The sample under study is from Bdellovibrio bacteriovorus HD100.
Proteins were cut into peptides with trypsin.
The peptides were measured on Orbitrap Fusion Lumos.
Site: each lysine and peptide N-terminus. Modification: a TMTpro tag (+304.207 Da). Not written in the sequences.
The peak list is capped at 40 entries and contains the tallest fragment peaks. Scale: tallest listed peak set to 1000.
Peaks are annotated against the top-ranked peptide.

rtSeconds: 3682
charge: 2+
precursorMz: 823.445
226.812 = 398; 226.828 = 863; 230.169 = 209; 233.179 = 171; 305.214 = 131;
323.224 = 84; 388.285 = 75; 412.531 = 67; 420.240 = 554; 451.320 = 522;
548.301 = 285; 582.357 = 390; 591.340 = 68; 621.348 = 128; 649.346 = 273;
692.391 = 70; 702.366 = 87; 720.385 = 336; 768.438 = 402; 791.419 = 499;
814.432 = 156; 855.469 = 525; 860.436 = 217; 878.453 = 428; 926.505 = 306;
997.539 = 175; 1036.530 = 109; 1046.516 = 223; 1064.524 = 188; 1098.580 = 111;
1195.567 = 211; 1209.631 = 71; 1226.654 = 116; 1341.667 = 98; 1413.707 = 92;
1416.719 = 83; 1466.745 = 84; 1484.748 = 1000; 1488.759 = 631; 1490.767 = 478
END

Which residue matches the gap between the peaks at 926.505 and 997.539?
With a residue mass of 71.037, alanine (A) matches the gap of 71.034.

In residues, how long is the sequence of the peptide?
9 residues.

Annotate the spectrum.
| m/z | ion |
|---|---|
| 451.320 | y(1) +K |
| 582.357 | y(2) +M |
| 768.438 | y(3) +W |
| 855.469 | y(4) +S |
| 926.505 | y(5) +A |
| 997.539 | y(6) +A |
| 1098.580 | y(7) +T |
| 1226.654 | y(8) +Q |
| 420.240 | b(1) +D |
| 548.301 | b(2) +Q |
| 649.346 | b(3) +T |
| 720.385 | b(4) +A |
| 791.419 | b(5) +A |
| 878.453 | b(6) +S |
| 1064.524 | b(7) +W |
| 1195.567 | b(8) +M |
| 1209.631 | y(8)-NH3 |
| 702.366 | b(4)-H2O |
| 860.436 | b(6)-H2O |
| 1046.516 | b(7)-H2O |
| 621.348 | a(3) |
| 692.391 | a(4) |
| 1036.530 | a(7) |
| 814.432 | prec-H2O²⁺ |
| 305.214 | intact tag |

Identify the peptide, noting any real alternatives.
DQTAASWMK
Conf.: 0.99
Competing matches: none

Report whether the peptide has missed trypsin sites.
Zero missed sites.